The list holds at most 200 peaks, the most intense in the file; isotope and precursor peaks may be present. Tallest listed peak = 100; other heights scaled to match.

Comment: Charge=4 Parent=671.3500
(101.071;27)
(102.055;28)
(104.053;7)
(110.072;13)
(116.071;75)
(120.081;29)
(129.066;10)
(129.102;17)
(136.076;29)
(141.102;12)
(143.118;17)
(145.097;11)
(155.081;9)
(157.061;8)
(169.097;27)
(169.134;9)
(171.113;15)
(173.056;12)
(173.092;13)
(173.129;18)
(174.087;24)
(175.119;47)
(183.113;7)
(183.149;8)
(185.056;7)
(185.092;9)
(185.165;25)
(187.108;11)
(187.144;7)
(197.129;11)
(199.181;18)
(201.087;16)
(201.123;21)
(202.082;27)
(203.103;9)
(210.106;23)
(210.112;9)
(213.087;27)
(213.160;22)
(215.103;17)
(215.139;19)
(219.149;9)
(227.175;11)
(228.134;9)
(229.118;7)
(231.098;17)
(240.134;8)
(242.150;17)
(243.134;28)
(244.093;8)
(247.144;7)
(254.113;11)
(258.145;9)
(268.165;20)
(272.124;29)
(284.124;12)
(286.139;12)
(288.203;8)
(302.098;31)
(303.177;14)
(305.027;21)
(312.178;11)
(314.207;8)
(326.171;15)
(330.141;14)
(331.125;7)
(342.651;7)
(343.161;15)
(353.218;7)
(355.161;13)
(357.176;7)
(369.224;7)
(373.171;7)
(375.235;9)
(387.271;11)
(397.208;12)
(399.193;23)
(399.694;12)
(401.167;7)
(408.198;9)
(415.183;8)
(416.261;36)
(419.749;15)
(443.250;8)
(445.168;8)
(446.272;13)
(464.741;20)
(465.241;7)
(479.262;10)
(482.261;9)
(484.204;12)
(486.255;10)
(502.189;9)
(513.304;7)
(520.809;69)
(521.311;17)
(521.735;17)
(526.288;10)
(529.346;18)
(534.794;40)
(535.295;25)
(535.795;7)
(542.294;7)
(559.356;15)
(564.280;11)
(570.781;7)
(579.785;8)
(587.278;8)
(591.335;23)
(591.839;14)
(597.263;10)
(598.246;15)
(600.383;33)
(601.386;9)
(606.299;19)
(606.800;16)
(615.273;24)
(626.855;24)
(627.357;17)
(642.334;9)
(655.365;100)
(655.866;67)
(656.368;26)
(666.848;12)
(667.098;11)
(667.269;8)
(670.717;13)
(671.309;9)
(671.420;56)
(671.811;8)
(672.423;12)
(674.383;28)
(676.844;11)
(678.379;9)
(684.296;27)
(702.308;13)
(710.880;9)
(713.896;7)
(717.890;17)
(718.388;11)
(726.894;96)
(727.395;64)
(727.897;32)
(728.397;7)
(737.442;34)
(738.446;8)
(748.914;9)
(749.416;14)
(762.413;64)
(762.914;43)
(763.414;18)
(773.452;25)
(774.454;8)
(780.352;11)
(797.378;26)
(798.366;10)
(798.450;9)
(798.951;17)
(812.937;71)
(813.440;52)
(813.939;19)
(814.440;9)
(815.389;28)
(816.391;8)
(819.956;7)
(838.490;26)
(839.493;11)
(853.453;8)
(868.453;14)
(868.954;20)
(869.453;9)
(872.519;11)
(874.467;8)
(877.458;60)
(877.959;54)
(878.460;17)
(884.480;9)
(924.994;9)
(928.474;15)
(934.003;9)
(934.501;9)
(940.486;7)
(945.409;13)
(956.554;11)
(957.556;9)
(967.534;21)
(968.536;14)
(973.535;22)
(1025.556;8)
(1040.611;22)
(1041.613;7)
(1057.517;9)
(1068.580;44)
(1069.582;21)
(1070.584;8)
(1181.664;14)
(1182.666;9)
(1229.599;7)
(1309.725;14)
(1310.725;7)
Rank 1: NSQDGISLIQTAEGALTETHSILQR
Assignment confidence: 0.90
Theoretical neutral mass: 2681.3620 Da | Share of listed intensity explained: 14% | Backbone bonds with an ion: 12 of 24 | Protein: Flagellin (hag, A0AAX3RUD3) | Residues: 65-89 | Precursor neutral mass: 2681.371 Da
Ion assignments: immonium Q at 101.071, immonium E at 102.055, immonium H at 110.072, a2 at 174.087, y1 at 175.119, b2-NH3 at 185.056, b2 at 202.082, y2 at 303.177, b3 at 330.141, y3 at 416.261, b4 at 445.168, b5 at 502.189, y4 at 529.346, a6 at 587.278, b6-H2O at 597.263, b6-NH3 at 598.246, b6 at 615.273, precursor-H2O++++ at 666.848, precursor-H2O++++ M+1 at 667.098, b7-H2O at 684.296, b7 at 702.308, b8-H2O at 797.378, b8-NH3 at 798.366, b8 at 815.389, b8 M+1 at 816.391, y16-H2O++ at 868.954, y16-H2O++ M+1 at 869.453, b9 at 928.474, y19-H2O++ at 1025.556

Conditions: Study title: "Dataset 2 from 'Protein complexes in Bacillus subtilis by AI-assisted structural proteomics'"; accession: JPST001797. Sample species: Bacillus subtilis subsp. subtilis str. 168. Whole-cell crosslinking mass spectrometry maps protein-protein interactions in Bacillus subtilis. Cells were crosslinked in suspension with the cleavable crosslinker DSSO, lysed, and this dataset covers the cell debris (insoluble) proteome, digested, enriched and fractionated by strong cation exchange and peptide size exclusion chromatography. Interactions were used to validate AlphaFold-Multimer structural models. Protease: trypsin. Data acquired on Q Exactive HF.